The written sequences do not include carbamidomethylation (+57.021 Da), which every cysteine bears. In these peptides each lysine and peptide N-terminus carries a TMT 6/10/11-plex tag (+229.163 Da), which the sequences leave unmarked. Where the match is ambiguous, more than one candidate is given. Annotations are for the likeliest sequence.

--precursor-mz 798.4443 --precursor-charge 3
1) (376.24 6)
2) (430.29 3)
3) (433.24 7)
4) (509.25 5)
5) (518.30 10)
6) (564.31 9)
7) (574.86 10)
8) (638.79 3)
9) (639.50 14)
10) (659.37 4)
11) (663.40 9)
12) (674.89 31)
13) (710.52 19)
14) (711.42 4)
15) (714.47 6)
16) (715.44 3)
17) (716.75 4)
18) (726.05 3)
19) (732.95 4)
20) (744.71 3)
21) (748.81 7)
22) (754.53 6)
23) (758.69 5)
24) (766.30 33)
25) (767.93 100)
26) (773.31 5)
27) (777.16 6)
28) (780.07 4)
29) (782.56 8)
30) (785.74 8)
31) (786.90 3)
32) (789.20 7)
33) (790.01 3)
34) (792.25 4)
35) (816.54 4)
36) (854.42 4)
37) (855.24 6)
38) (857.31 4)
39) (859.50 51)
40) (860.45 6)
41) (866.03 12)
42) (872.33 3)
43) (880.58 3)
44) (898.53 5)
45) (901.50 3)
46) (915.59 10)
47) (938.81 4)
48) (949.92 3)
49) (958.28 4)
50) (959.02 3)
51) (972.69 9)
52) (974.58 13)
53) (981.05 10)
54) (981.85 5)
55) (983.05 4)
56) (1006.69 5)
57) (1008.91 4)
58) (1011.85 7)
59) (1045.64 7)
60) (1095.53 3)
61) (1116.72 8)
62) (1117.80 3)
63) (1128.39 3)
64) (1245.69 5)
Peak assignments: y1+ at 376.24, y2+ at 433.24, y3+ at 564.31, y4+ at 663.40, y6+ at 859.50, y7+ at 974.58, y8+ at 1045.64, y9+ at 1116.72, y10+ at 1245.69, b2+ at 430.29, b5+ at 714.47, b7+ at 898.53, b8++ at 518.30, b9++ at 574.86, b10++ at 639.50, b11++ at 674.89, b12++ at 710.52, b13++ at 767.93, b14++ at 816.54, b15++ at 866.03, b16++ at 915.59, b17++ at 981.05, b7-H2O+ at 880.58, b5+ isotope at 715.44, y6+ isotope at 860.45, y9+ isotope at 1117.80
Suggested sequence: SLVANPSHLEAADPVVMGK
Confidence: 0.99
Other candidates: n/a
Modified residues: only the fixed ones | Formula: C100[13C]8H179N25[15N]2O31S | Share of listed intensity explained: 64% | Cleavages seen: 14 of 18 | Organism: Rattus norvegicus | Specificity: one end was not made by the enzyme | Order not fixed by the main ion series: S1-L2, V3-N5, P6-S7

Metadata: The sample was sourced from Rattus norvegicus. Experimental condition: strain: Han Wistar (RjHan:WI); time: 12 weeks on diet; diet: CDAA and CSAA animals mixed in one TMT plex. Proteins were cut into peptides with trypsin. The mass spectrometer used was Orbitrap Fusion Lumos, with CID as the fragmentation method. Fragment m/z values are accurate only to about 0.5.